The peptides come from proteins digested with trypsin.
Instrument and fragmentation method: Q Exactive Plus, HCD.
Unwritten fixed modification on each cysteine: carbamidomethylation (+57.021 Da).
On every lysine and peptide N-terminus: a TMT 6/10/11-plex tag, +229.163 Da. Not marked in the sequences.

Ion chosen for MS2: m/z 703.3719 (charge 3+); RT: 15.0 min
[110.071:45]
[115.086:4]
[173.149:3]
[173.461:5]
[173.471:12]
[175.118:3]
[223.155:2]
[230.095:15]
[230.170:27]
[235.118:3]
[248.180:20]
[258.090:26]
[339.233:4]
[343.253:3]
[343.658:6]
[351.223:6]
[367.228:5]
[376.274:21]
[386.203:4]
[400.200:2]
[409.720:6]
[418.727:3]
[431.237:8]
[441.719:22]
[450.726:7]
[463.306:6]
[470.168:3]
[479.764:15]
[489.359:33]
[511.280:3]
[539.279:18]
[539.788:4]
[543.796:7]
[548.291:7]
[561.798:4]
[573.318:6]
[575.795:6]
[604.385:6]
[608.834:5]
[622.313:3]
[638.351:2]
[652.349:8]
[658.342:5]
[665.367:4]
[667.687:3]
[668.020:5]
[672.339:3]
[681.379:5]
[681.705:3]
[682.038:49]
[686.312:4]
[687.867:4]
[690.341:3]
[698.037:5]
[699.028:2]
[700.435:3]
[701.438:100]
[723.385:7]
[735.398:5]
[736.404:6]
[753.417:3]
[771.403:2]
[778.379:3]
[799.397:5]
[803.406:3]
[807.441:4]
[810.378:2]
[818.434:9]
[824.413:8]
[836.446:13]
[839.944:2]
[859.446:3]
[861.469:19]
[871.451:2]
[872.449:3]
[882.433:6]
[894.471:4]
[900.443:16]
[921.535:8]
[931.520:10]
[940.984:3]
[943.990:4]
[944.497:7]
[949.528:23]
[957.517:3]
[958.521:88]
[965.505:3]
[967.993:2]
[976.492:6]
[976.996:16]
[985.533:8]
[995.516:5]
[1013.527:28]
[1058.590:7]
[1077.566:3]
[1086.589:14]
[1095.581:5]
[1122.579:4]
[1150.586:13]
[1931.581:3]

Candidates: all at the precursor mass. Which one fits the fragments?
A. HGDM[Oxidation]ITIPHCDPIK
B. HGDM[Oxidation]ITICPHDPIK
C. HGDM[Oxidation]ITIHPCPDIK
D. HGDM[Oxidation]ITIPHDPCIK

HGDM[Oxidation]ITIHPCPDIK, candidate C. Matches (b and y ions) = 19 for A, 17 for B, 24 for C and 17 for D.

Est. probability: 0.99
Peak labels: 110.071 imm. H, 230.095 internal PC-CO, 230.170 whole tag, 235.118 internal HP, 258.090 internal PC, 339.233 a1, 343.658 b4(2+), 351.223 y4(2+), 367.228 b1, 376.274 y1, 400.200 b5(2+), 431.237 y5(2+), 441.719 b6-H2O(2+), 450.726 b6(2+), 470.168 internal PCPD, 479.764 y6(2+), 489.359 y2, 511.280 a3, 539.279 b3, 548.291 y7(2+), 575.795 b8(2+), 604.385 y3, 622.313 b4-CH4SO, 682.038 parent-CH4SO(3+), 686.312 b4, 701.438 y4, 735.398 b5-CH4SO, 771.403 a5, 799.397 b5, 810.378 b12(2+), 836.446 b6-CH4SO, 861.469 y5, 871.451 y13(2+), 872.449 a6, 882.433 b6-H2O, 900.443 b6, 949.528 b7-CH4SO, 958.521 y6, 985.533 a7, 995.516 b7-H2O, 1013.527 b7, 1077.566 y7-H2O, 1086.589 b8-CH4SO, 1095.581 y7, 1150.586 b8